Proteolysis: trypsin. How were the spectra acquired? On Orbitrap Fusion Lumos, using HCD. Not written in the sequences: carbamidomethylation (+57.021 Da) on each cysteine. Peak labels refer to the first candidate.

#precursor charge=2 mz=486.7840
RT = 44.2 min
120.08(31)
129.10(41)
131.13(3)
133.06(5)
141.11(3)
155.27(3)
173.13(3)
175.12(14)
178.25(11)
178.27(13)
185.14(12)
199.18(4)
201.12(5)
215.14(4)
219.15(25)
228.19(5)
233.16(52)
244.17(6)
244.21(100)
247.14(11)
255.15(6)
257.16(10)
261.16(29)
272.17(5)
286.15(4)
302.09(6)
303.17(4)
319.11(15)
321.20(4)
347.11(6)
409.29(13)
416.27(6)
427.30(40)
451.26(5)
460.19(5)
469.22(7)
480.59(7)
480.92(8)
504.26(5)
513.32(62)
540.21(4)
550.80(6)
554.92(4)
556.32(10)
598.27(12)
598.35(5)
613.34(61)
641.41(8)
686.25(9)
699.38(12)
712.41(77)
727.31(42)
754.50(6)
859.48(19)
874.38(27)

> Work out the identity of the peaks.
ion	m/z
F immonium	120.08
y1	175.12
a2	233.16
y2-NH3	255.15
b2	261.16
y2	272.17
y5	556.32
y6	613.34
y7	712.41
y8	859.48

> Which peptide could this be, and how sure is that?
IFVGGLNPR
Chance of being right: 0.99
Alternative assignments: nothing close

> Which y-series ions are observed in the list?
y1, y2, y5, y6, y7 and y8.

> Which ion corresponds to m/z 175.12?
The signal at m/z 175.12 corresponds to y1, namely the last residue (R), charge 1+.

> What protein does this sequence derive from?
RNA binding motif 31, Y-linked (Rbm31y, Q9D3U4), residues 120 to 128.

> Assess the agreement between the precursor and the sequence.
The calculated m/z is 486.7849, so the error is -1.9 ppm.